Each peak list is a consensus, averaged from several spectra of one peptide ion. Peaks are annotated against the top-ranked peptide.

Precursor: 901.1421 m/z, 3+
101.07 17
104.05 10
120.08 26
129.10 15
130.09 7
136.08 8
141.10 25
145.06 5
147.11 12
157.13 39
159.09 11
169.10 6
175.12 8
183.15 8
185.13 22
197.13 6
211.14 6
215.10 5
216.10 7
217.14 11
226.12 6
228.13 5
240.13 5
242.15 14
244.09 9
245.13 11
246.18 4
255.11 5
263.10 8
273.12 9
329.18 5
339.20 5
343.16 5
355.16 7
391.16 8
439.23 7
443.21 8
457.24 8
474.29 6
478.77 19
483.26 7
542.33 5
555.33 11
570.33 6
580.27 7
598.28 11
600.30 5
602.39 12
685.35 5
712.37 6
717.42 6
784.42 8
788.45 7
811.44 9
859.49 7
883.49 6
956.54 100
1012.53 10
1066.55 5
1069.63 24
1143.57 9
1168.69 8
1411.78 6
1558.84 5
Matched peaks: 956.54 -> y_9; 157.13 -> a_2; 120.08 -> imm. F; 141.10 -> internal PA-CO; 1069.63 -> y_10; 185.13 -> b_2; 478.77 -> y_9^2+; 101.07 -> imm. Q; 129.10 -> y_1-H2O; 242.15 -> b_3; 147.11 -> y_1; 602.39 -> y_5; 598.28 -> internal PAADKD; 104.05 -> imm. M; 1012.53 -> b_10; 1143.57 -> b_11; 273.12 -> internal GSQ; 244.09 -> internal DQ; 391.16 -> internal FDQ; 263.10 -> internal FD; 457.24 -> b_5; 443.21 -> internal DVVE; 183.15 -> internal IP-CO; 784.42 -> b_8; 1168.69 -> y_11; 788.45 -> y_7; 355.16 -> internal PAAD; 859.49 -> y_8; 483.26 -> internal PAADK; 216.10 -> internal SQ; 130.09 -> y_1-NH3; 439.23 -> b_5-H2O; 1411.78 -> y_13; 717.42 -> y_6; 883.49 -> b_9; 570.33 -> b_6; 211.14 -> internal IP; 169.10 -> internal PA; 474.29 -> y_4; 255.11 -> internal GSQ-H2O; 228.13 -> internal QV; 542.33 -> a_6; 329.18 -> b_4; 145.06 -> internal GS; 215.10 -> internal DV; 240.13 -> internal PAA; 343.16 -> internal DQV; 1558.84 -> y_14; 1066.55 -> y_19^2+; 685.35 -> b_7; 246.18 -> y_2
Rank 1: ALGSQIDVVEMFDQVIPAADKDIVK (confidence 0.99)
Mods: none; Chemical formula: C120H197N29O39S; Calculated monoisotopic mass: 2700.4044 Da; Matched intensity: 85%; From protein: Dihydrolipoyl dehydrogenase (lpdA, P0A9P0); Residues: 196-220; Organism: Escherichia coli; Order not shown by the fragments: A1-L2, D13-Q14, D22-I23

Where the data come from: Biological source: Escherichia coli. Frag. method: HCD.